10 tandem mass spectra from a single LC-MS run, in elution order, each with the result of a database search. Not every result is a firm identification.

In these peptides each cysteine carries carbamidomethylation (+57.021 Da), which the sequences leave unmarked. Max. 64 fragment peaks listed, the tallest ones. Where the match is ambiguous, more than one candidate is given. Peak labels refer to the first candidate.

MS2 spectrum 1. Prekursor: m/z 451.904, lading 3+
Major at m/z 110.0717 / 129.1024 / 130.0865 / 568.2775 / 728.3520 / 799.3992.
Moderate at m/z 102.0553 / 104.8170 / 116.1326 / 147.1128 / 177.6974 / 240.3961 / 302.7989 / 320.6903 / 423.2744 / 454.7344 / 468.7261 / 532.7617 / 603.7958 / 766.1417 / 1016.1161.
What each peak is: y1 = 147.1128, b6 = 728.3520, b7 = 799.3992, b8(2+) = 468.7261, b10(2+) = 532.7617, b11(2+) = 568.2775, b12(2+) = 603.7958, y1-18 = 129.1024, y1-17 = 130.0865, imm(E) = 102.0553, imm(H) = 110.0717
Sequence: LREEAEAHAGAAK at M+1
ID confidence: 99%

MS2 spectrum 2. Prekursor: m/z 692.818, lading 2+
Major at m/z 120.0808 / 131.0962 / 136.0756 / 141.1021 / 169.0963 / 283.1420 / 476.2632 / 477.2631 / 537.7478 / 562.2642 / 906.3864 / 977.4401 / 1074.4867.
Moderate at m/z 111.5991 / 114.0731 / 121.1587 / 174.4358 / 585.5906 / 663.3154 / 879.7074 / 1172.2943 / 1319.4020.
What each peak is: y5 = 562.2642, y6 = 663.3154, y8 = 906.3864, y10 = 1074.4867, y10(2+) = 537.7478, b9 = 977.4401, a2 = 283.1420, int. PA-28 = 141.1021, int. PA = 169.0963, imm(F) = 120.0808, imm(Y) = 136.0756
Sequence: FYPANETPGCTK
ID confidence: 90%

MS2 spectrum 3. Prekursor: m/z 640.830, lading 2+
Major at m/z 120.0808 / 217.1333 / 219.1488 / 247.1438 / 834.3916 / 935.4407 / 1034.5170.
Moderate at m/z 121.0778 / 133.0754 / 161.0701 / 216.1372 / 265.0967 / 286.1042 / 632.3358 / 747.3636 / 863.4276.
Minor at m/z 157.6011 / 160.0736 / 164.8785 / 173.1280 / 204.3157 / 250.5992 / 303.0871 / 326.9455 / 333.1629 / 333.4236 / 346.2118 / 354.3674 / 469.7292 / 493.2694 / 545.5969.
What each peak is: y6 = 632.3358, y7 = 747.3636, y8 = 834.3916, y9 = 935.4407, y10 = 1034.5170, b2 = 247.1438, b3 = 346.2118, a2 = 219.1488, imm(F) = 120.0808
Sequence: FVVTSN[Deamidated]GESLAR
ID confidence: 90%

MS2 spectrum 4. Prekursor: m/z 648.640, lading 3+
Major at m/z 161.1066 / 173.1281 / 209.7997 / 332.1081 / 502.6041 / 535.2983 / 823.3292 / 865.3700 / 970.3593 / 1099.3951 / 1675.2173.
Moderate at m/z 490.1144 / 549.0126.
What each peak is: y7 = 823.3292, y8 = 970.3593, y9 = 1099.3951, b5 = 535.2983
Sequence: IHVANPIVEM[Oxidation]DGDEMTR at M+1
ID confidence: 80%
Close rivals: IHVANPIVEMDGDEM[Oxidation]TR at M+1 (confidence 5%)
The peaks do not settle the modification site.

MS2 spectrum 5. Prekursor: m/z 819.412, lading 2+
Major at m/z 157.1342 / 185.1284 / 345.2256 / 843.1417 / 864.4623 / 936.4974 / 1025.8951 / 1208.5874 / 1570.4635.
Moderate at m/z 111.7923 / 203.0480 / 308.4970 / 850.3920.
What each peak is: y3 = 345.2256, y7 = 864.4623, y11 = 1208.5874, b2 = 185.1284, a2 = 157.1342
Sequence: ALASSGSEANYELGLR
ID confidence: 90%

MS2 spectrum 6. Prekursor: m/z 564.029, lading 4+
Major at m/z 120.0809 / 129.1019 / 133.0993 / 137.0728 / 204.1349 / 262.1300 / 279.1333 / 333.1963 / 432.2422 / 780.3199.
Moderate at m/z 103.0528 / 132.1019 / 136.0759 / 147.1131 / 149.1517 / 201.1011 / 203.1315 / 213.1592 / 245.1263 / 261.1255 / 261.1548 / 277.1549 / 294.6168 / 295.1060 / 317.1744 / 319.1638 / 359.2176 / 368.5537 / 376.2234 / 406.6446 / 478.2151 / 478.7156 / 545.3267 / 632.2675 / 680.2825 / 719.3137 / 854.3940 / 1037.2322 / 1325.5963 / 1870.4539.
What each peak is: y1 = 147.1131, y2 = 204.1349, y3 = 319.1638, y4 = 432.2422, y5 = 545.3267, b14(2+) = 854.3940, y1-18 = 129.1019, imm(F) = 120.0809
Sequence: KPFEDEDTKHGEFFLLDGK at M+1
ID confidence: 90%

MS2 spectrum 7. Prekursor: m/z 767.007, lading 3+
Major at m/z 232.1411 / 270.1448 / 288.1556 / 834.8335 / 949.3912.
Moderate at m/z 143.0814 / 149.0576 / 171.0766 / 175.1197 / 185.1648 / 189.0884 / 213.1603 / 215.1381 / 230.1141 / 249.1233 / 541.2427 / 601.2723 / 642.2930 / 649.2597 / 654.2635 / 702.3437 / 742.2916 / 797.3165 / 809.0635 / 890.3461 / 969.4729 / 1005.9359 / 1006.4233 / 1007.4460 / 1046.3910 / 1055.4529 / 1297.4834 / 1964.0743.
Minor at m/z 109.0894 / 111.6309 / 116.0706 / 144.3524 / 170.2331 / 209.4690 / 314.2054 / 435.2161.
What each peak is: y1 = 175.1197, y2 = 232.1411, y5 = 654.2635, y9 = 1046.3910, y12 = 1297.4834, y12(2+) = 649.2597, y13(2+) = 742.2916, y15(2+) = 834.8335, y17(2+) = 949.3912, y18(2+) = 1005.9359, y19(2+) = 1055.4529, b2 = 189.0884, b3 = 288.1556, y14-18(2+) = 797.3165, y16-17(2+) = 890.3461, b2-18 = 171.0766, b3-18 = 270.1448, int. VI-28 = 185.1648, int. VI = 213.1603, int. IT = 215.1381, int. TQ = 230.1141, int. TVI = 314.2054
Sequence: STVITQGQWGGHGGYDFCDGR at M+1
ID confidence: 99%

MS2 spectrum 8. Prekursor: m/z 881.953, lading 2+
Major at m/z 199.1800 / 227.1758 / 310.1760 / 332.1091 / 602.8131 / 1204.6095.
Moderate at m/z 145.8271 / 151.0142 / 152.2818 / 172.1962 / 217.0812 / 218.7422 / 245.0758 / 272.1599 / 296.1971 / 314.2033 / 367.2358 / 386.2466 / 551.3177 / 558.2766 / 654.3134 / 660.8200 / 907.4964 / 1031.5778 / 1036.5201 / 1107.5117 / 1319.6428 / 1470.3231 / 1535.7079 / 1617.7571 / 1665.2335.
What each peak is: y2 = 310.1760, y5 = 551.3177, y8 = 907.4964, y9 = 1036.5201, y11 = 1204.6095, y11(2+) = 602.8131, y12 = 1319.6428, y14 = 1535.7079, b2 = 227.1758, b3 = 314.2033, b5 = 558.2766, b3-18 = 296.1971, a2 = 199.1800, int. SE = 217.0812, int. ED = 245.0758, int. SED = 332.1091
Sequence: LLSEDPAEQEVAAVYK at M+1
ID confidence: 99%

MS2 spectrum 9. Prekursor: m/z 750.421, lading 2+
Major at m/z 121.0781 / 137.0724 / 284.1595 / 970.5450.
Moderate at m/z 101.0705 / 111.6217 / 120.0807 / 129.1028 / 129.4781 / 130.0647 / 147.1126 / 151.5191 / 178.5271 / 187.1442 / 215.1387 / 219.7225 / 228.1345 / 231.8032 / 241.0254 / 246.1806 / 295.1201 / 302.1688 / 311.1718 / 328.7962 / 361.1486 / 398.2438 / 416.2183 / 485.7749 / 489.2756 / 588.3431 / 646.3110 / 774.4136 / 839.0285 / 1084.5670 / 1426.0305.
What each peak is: y1 = 147.1126, y2 = 246.1806, y5 = 588.3431, y6 = 774.4136, y8 = 970.5450, y8(2+) = 485.7749, y9 = 1084.5670, b3 = 302.1688, y1-18 = 129.1028, b3-18 = 284.1595, int. NPV = 311.1718
Sequence: LSTLNPVWNEVVK at M+1
ID confidence: 99%

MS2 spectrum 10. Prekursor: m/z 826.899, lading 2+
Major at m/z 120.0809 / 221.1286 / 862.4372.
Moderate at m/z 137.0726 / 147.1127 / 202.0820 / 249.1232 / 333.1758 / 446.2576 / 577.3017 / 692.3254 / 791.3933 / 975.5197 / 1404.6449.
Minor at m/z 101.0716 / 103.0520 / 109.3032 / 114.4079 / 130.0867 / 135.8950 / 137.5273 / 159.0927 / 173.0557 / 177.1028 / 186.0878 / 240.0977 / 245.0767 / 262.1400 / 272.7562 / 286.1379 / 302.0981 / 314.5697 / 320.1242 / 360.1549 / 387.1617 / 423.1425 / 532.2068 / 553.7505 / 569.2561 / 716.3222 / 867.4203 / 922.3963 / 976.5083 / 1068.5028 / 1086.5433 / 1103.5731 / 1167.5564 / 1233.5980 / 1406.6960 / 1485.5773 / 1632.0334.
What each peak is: y1 = 147.1127, y2 = 262.1400, y3 = 333.1758, y4 = 446.2576, y5 = 577.3017, y6 = 692.3254, y7 = 791.3933, y8 = 862.4372, y9 = 975.5197, y10 = 1103.5731, y13 = 1404.6449, b2 = 249.1232, y1-17 = 130.0867, y10-17 = 1086.5433, b5-18 = 532.2068, a2 = 221.1286, int. GD = 173.0557, int. DE = 245.0767, int. AVD = 286.1379, int. GDE = 302.0981, int. FGD = 320.1242, int. DML = 360.1549, imm(Q) = 101.0716, imm(F) = 120.0809
Sequence: TFGDEQLAVDMLADK
ID confidence: 99%

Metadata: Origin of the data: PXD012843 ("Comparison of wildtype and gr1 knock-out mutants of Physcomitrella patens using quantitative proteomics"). Taxon: Physcomitrium patens. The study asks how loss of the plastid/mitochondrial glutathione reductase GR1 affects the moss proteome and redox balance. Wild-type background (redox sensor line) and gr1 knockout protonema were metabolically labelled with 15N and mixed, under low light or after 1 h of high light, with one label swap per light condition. 15N metabolic labelling of protonema, mill homogenisation, SDS extraction, FASP tryptic digestion; nanoLC C18 50 cm gradient on Q Exactive Plus, positive mode, top-12 HCD data-dependent acquisition. Recorded for this sample: material: protonema; treatment: high light; time: 1 h; mixed genotypes: wild type background (plastid roGFP2 sensor line) and gr1 knockout. Peptides were produced with trypsin as the protease. The technique used to fragment the peptides was HCD.